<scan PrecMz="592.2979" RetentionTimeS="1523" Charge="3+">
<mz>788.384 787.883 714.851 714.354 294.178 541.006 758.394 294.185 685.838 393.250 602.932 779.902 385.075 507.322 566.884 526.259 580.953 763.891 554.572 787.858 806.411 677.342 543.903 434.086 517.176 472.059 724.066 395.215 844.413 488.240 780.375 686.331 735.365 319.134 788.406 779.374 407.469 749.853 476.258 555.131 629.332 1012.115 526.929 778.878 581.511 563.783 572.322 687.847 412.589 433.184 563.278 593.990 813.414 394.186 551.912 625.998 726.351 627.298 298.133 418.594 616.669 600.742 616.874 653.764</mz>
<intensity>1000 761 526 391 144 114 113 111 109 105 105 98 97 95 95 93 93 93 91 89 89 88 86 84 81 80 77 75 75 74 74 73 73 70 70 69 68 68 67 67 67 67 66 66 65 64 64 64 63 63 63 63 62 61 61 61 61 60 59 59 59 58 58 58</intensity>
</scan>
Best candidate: SLFGNGGNSKQYEVFK
Confidence: 0.99
Modifications: none | Molecular formula: C80H119N21O25 | Share of listed intensity explained: 46% | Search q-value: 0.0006 | From protein: Pancreatic triacylglycerol lipase (Pnlip, Q6P8U6) | Species: Mus musculus | Order not shown by the fragments: S1-L2, N5-K10, Q11-Y12, F15-K16
Peak annotations:
y2 294.185
y3 393.250
y9-NH3++ 563.278
y9-NH3++ 13C 563.783
b12++ 627.298
y12++ 685.838
y13++ 714.354
y13++ 13C 714.851
y14-H2O++ 778.878
y14-NH3++ 779.374
y14++ 787.883
y14++ 13C 788.384
y6 813.414

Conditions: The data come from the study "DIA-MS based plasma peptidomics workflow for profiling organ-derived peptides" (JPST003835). The sample material stems from Mus musculus. Sample conditions: material: pancreas; extract: endogenous peptide extract. The experiment did not involve protease digestion of the sample. Tandem mass spectra were obtained on timsTOF HT.